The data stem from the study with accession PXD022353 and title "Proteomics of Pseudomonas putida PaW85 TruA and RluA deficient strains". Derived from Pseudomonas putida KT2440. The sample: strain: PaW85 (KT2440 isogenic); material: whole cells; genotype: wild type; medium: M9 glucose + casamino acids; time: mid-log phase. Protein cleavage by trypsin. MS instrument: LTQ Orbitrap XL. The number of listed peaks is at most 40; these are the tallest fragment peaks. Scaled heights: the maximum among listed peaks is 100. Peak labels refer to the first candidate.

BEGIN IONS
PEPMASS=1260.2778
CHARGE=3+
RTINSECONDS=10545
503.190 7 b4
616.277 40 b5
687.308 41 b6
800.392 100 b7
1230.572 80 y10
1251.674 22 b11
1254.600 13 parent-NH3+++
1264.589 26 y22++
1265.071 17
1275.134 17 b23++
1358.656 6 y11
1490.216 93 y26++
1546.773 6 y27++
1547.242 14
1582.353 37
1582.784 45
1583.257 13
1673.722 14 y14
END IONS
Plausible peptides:
1) YSDHIALPIQLPKEQAATEGEEQPAEEWETVNR (very likely)
Modified residues: none; Chemical formula: C165H252N44O58; Calculated mass: 3777.8122 Da; Precursor mass error: -0.2 ppm; Explained intensity: 79%; Bond coverage: 8 of 32; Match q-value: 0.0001; Taxon: Pseudomonas putida; Precursor neutral mass: 3777.812 Da; Residues the ladder does not order: Y1-H4, P8-L11, P12-E19, G20-E22, P24-R33